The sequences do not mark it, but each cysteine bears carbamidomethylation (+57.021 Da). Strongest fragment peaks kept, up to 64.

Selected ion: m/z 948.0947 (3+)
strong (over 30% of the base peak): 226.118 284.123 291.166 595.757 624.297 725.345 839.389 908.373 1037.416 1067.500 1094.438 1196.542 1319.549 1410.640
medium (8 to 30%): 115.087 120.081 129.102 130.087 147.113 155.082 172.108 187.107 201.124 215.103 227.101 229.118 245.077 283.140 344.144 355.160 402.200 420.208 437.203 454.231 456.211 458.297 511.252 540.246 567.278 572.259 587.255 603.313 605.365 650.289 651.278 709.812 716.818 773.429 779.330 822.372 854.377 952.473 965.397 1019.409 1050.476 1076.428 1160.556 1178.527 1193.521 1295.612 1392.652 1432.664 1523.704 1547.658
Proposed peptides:
- (+27.99)-TPGATGHEEEGPQLDVEDLNTGFEGSK, 85%
PTMs: formylation on the N-terminus
Molecular formula: C119H180N32O49
Precursor mass error: +1.6 ppm
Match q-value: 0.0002
Species: Mus musculus
Observed mass: 2841.262 Da
Peak assignments: 120.081 (Imm-F) | 129.102 (y1-H2O) | 130.087 (y1-NH3) | 147.113 (y1) | 155.082 (internal PG) | 187.107 (internal DV-CO) | 201.124 (internal LD-CO) | 215.103 (internal DV) | 226.118 (internal PQ) | 227.101 (b2) | 229.118 (internal LD) | 245.077 (internal ED) | 283.140 (internal GPQ) | 284.123 (b3) | 291.166 (y3) | 344.144 (internal DVE) | 355.160 (b4) | 402.200 (y4-H2O) | 420.208 (y4) | 454.231 (internal PQLD) | 456.211 (b5) | 567.278 (y5) | 624.297 (y6) | 650.289 (b7) | 651.278 (b13-H2O^2+) | 716.818 (b14^2+) | 725.345 (y7) | 779.330 (b8) | 839.389 (y8) | 908.373 (b9) | 952.473 (y9) | 1019.409 (b10-H2O) | 1037.416 (b10) | 1050.476 (y10-NH3) | 1067.500 (y10) | 1076.428 (b11-H2O) | 1094.438 (b11) | 1178.527 (y11-H2O) | 1196.542 (y11) | 1295.612 (y12) | 1319.549 (b13) | 1410.640 (y13) | 1547.658 (b15)

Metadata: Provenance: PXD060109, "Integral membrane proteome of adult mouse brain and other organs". The sample derives from Mus musculus. Recorded for this sample: genotype: wild type; material: skeletal muscle; extract: integral membrane fraction (carbonate-extracted); time: adult. Proteolytic enzyme: trypsin.